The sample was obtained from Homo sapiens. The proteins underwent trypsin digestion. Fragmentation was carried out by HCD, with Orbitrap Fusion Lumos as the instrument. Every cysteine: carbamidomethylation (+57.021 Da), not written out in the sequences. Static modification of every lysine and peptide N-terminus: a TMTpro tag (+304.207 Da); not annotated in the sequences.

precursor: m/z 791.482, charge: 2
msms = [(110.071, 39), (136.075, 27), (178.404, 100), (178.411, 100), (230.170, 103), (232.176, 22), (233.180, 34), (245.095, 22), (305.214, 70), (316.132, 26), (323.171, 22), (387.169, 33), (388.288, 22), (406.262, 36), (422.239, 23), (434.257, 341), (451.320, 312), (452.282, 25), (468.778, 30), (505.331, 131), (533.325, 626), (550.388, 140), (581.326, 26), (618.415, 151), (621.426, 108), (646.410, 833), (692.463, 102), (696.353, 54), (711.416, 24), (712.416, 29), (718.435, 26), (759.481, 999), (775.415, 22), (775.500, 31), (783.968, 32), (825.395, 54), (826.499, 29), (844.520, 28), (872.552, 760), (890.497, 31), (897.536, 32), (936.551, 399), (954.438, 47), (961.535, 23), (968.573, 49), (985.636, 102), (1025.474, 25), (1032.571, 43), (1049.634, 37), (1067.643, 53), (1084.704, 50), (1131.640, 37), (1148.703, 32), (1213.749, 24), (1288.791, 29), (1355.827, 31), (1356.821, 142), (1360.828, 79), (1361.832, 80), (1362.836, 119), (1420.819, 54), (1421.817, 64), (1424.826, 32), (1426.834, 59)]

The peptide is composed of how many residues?
9 residues long.

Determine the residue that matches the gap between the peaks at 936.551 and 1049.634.
Difference 113.083, in line with leucine or isoleucine (L/I) (residue mass 113.084).

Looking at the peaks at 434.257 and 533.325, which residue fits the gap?
Gap: 99.068 | Match: valine (V) | Residue mass: 99.068

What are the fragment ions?
y1 +K at 451.32, y2 +V at 550.39, y3 +A at 621.43, y4 +A at 692.46, y6 +PM[+15.9949] at 936.55, y6^2 at 468.78, y7 +I at 1049.63, y8 +V at 1148.70, b1 +E at 434.26, b2 +V at 533.33, b3 +I at 646.41, b5 +PM[+15.9949] at 890.50, b6 +A at 961.54, b7 +A at 1032.57, b8 +V at 1131.64, y5-CH4SO at 775.50, y6-CH4SO at 872.55, y7-CH4SO at 985.64, y8-CH4SO at 1084.70, b5-CH4SO at 826.50, b6-CH4SO at 897.54, b7-CH4SO at 968.57, b8-CH4SO at 1067.64, a1 at 406.26, a2 at 505.33, a3 at 618.42, precursor-CH4SO^2 at 759.48, int. PM[+15.9949] at 245.10, int. PM[+15.9949]A at 316.13, int. PM[+15.9949]AA at 387.17, intact tag at 305.21

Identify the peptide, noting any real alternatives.
EVIPM[+15.9949]AAVK [secure]

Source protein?
Bcl-2-like protein 1 (BCL2L1, Q07817), residues 79 to 87.

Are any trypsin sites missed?
Count: 0.